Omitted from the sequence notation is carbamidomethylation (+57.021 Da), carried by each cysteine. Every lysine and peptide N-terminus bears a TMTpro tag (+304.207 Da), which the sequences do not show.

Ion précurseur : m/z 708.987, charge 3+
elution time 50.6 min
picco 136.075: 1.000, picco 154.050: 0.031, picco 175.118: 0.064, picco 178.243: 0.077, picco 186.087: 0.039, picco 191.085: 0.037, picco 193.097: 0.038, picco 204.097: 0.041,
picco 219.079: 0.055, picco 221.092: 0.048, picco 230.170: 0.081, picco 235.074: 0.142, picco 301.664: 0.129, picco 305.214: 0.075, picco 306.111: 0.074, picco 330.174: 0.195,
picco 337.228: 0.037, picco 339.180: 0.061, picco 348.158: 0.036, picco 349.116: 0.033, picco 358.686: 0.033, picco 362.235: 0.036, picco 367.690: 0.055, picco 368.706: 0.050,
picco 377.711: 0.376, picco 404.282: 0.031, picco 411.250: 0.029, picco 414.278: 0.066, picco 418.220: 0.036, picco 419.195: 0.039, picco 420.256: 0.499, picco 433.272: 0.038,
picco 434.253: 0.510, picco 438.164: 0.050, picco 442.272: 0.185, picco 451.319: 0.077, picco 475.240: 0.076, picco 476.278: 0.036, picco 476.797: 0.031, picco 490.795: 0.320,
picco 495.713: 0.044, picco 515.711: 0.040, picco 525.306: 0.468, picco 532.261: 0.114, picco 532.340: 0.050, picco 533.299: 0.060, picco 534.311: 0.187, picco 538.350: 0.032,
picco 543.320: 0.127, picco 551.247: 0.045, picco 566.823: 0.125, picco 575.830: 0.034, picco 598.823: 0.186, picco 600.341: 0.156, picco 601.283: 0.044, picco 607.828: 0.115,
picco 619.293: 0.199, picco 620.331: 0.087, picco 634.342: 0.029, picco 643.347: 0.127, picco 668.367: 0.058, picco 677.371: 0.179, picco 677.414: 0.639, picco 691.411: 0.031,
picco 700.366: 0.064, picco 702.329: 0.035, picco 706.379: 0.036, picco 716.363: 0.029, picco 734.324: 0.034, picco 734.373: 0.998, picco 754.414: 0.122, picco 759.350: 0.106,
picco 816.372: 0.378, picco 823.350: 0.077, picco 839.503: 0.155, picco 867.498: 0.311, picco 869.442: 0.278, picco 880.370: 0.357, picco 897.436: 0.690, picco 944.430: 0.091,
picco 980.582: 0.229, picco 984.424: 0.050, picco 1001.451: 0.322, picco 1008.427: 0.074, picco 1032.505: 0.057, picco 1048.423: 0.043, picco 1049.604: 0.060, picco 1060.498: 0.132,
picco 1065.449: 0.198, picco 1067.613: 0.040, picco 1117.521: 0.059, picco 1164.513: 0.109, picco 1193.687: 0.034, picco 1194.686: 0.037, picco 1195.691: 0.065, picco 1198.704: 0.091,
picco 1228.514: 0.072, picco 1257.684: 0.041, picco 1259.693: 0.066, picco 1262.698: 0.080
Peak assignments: 175.118 y1+ +R, 418.220 y3+ +GW, 475.240 y4+ +G, 532.261 y5+ +G, 619.293 y6+ +S, 823.350 y8+ +GM(+15.99), 880.370 y9+ +G, 1008.427 y10+ +Q, 1065.449 y11+ +G, 1228.514 y12+ +Y, 362.235 b1+ +G, 476.278 b3+ +GG, 533.299 b4+ +G, 620.331 b5+ +S, 734.373 b7+ +GG, 897.436 b8+ +Y, 1060.498 b9+ +Y, 1117.521 b10+ +G, 601.283 y6-H2O+, 702.329 y7-CH4SO+, 759.350 y8-CH4SO+, 816.372 y9-CH4SO+, 944.430 y10-CH4SO+, 495.713 y10-H2O++, 1001.451 y11-CH4SO+, 1048.423 y11-NH3+, 1164.513 y12-CH4SO+, 716.363 b7-H2O+, 706.379 a7+, 869.442 a8+, 1032.505 a9+, 349.116 internal GGM(+15.99)S, 136.075 imm. Y, 305.214 intact tag
Likeliest peptide: GGGGSGGYYGQGGM(+15.99)SGGGWR
Assignment confidence: 99%
Mods: oxidation on M14
Molecular formula: C83[13C]7H130N26[15N]2O30S
Matched intensity: 44%
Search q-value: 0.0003
Protein match: Heterogeneous nuclear ribonucleoprotein H3 (HNRNPH3, P31942)
Protein positions: 324-343
Species: Homo sapiens
Measured neutral mass: 2123.939 Da
Residues whose order the peaks leave open: G13-M14, G18-W19

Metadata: Sample from Homo sapiens. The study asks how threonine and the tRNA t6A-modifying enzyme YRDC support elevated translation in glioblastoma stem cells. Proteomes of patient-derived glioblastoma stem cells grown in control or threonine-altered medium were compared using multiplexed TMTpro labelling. Sample conditions: strain: GSC456; material: glioblastoma stem cells; health: glioblastoma; fraction: 04. Digestion of the proteins employed trypsin. Acquired on Orbitrap Fusion Lumos with HCD.